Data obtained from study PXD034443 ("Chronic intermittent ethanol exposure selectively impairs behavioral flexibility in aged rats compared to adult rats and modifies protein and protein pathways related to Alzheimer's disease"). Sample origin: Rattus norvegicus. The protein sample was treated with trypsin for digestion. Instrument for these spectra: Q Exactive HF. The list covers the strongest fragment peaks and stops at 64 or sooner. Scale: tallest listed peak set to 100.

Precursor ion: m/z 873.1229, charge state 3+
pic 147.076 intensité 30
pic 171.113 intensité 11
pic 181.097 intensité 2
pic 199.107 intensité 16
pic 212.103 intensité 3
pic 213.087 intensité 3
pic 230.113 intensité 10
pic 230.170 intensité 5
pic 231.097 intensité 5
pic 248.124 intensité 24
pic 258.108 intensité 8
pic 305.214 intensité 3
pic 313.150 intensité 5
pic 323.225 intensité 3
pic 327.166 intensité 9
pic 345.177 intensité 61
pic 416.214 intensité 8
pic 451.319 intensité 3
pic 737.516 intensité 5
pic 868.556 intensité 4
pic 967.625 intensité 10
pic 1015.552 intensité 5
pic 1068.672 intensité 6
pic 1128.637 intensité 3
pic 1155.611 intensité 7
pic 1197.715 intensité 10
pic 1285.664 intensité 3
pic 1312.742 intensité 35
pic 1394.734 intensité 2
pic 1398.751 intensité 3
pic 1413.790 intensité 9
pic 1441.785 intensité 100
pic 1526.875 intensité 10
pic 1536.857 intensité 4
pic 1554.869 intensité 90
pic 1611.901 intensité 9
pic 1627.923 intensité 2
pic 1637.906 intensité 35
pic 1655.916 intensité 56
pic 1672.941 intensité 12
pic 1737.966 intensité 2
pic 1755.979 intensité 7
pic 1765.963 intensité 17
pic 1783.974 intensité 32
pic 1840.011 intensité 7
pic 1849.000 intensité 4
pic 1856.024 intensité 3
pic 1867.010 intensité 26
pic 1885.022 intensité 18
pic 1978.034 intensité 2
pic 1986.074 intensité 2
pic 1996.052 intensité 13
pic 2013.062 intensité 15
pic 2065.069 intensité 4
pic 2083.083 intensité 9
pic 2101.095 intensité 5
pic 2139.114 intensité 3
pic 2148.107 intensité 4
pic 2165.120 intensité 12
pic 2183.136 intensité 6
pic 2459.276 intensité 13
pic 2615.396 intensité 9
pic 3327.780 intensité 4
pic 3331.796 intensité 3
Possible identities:
1) (tmtpro)-K(tmtpro)MVTEDEITQTESTAPTQ	99%
Modified residues: a TMTpro tag on the N-terminus and a TMTpro tag on K1
Calculated monoisotopic mass: 2616.3450 Da
Bonds covered: 16 of 17
Source protein: Large ribosomal subunit protein mL39 (Mrpl39, A6JL56)
Assignments:
mz,ion
1441.785,b7
1554.869,b8
345.177,y3
1655.916,b9
1312.742,b6
1637.906,b9-H2O
1783.974,b10
147.076,y1
1867.010,b11-H2O
248.124,y2
1885.022,b11
1765.963,b10-H2O
199.107,internal PT
1996.052,b12-H2O
171.113,internal PT-CO
230.113,y2-H2O
967.625,b3
1197.715,b5
1526.875,a8
1413.790,a7
2083.083,b13-H2O
327.166,y3-H2O
416.214,y4
1755.979,a10
1068.672,b4
737.516,b1
231.097,y2-NH3
2101.095,b13
868.556,b2
1536.857,b8-H2O
305.214,whole tag
1627.923,a9
181.097,internal PT-H2O